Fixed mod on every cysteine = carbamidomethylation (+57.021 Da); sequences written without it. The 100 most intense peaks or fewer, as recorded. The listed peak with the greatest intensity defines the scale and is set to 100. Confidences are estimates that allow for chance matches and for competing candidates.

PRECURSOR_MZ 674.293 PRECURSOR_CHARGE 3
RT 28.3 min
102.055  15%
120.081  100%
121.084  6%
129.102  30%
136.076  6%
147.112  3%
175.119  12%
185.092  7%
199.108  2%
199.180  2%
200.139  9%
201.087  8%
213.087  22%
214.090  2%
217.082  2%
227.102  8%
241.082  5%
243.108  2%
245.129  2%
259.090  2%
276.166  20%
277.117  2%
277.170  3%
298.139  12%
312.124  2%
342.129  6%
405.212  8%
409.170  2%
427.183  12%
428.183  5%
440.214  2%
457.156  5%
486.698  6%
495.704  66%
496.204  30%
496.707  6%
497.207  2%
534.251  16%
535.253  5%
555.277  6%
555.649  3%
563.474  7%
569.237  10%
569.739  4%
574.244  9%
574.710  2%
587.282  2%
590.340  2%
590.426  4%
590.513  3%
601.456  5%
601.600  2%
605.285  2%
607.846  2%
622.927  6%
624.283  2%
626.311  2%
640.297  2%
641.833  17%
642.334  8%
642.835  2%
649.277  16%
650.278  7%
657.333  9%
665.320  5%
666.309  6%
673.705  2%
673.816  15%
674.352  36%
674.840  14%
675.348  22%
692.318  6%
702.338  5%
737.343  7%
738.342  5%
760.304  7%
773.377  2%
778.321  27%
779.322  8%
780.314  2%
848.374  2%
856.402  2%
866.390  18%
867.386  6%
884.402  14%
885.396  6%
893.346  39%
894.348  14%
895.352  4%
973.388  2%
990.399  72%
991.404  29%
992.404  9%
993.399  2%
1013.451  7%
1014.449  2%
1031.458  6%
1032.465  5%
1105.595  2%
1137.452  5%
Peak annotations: y1+ +R = 175.119, y2+ +T = 276.166, y3+ +E = 405.212, y4+ +E = 534.251, y5+ +D = 649.277, y6+ +E = 778.321, y7+ +D = 893.346, y8+ +P = 990.399, y8++ = 495.704, y9++ +F = 569.237, b2+ +EE = 259.090, b5+ +AKP = 555.277, b8+ +EAE = 884.402, b9+ +F = 1031.458, y6-H2O+ = 760.304, y8-H2O++ = 486.698, b2-H2O+ = 241.082, b4-H2O+ = 440.214, b6-H2O+ = 666.309, b7-H2O+ = 737.343, b8-H2O+ = 866.390, b9-H2O+ = 1013.451, a1+ = 102.055, a8+ = 856.402, int. PD-CO = 185.092, int. PE-CO = 199.108, int. AK = 200.139, int. EA = 201.087, int. PD = 213.087, int. PE = 227.102, int. FP = 245.129, int. EF = 277.117, int. PEA = 298.139, int. PDE = 342.129, int. PEAE = 427.183, int. PDED = 457.156, Imm-F = 120.081, Imm-F 13C = 121.084, int. PD 13C = 214.090, y2+ 13C = 277.170, int. PEAE 13C = 428.183, y8++ 13C = 496.204, y8++ 13C2 = 496.707, y8++ 13C3 = 497.207, y4+ 13C = 535.253, y9++ 13C = 569.739, y5+ 13C = 650.278, b7-H2O+ 13C = 738.342, y6+ 13C = 779.322, b8-H2O+ 13C = 867.386, y7+ 13C = 894.348, y7+ 13C2 = 895.352, y8+ 13C = 991.404, y8+ 13C2 = 992.404, y8+ 13C3 = 993.399, b9-H2O+ 13C = 1014.449, b9+ 13C = 1032.465
Top hit: EEAKPEAEFPDEDEETR
ID confidence: confident
Could also be: -
Molecular formula: C84H125N21O37; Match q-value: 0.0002; Species: Mus musculus

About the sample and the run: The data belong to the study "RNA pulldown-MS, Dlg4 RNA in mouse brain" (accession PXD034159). The sample derives from Mus musculus. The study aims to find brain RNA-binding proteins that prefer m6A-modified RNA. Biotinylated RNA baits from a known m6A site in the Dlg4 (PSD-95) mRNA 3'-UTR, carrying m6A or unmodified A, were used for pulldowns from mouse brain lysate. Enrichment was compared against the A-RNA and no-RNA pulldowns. Recorded for this sample: material: brain lysate; extract: RNA pulldown eluate (biotin elution). Proteins were subjected to digestion with trypsin. Instrument | Q Exactive HF.